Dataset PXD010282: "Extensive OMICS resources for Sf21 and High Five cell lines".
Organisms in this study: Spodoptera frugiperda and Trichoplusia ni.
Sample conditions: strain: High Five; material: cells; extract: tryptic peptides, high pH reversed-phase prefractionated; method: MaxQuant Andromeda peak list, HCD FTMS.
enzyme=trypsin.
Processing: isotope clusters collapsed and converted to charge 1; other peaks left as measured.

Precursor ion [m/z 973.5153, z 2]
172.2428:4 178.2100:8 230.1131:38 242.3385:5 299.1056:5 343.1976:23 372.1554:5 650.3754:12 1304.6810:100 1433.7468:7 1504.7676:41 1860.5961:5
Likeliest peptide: TQLVAEPSIIEDFLSQR (high)
PTMs: none; Molecular formula: C86H140N22O29; Intensity explained: 83%; Bond coverage: 5 of 16; Order taken from the database: T1-Q2, P7-R17
Interpreted peaks:
y11: 1304.6810
y12: 1433.7468
y13: 1504.7676
b2: 230.1131
b3: 343.1976